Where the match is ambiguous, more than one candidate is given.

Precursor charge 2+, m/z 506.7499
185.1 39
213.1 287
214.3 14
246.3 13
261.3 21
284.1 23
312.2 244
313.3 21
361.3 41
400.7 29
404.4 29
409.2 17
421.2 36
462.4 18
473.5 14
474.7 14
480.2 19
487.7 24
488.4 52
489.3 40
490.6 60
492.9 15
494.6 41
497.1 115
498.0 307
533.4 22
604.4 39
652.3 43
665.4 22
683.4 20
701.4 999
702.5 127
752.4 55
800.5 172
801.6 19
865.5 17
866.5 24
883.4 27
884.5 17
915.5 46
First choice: PDVPAGDVDK
Chance of being right: 99%
Monoisotopic mass: 1011.4873 Da; Mass error: -2.0 ppm; Bonds covered: 7 of 9; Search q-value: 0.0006; Neutral mass: 1011.485 Da; Order not shown by the fragments: G6-D7, V8-D9
Fragment assignments: 361.3: y3, 533.4: y5, 604.4: y6, 701.4: y7, 800.5: y8, 915.5: y9, 213.1: b2, 312.2: b3, 652.3: b7, 866.5: b9, 185.1: a2, 498.0: precursor-H2O(2+), 702.5: y7 13C, 801.6: y8 13C

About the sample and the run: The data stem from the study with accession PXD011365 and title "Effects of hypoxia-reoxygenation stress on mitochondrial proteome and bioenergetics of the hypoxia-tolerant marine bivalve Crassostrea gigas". Sample source (organism): Magallana gigas. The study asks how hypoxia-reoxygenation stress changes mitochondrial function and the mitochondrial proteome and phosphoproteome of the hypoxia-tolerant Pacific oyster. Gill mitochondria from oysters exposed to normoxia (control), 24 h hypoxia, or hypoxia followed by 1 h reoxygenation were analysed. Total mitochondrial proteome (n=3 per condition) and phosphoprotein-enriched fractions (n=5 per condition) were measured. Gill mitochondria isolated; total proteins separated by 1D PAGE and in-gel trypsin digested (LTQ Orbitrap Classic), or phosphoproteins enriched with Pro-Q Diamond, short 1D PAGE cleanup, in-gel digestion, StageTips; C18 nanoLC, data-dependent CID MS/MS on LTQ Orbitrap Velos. Sample conditions: material: gill mitochondria. Digest: trypsin. Fragmentation method: CID. Expect fragment mass errors of up to 0.5 m/z.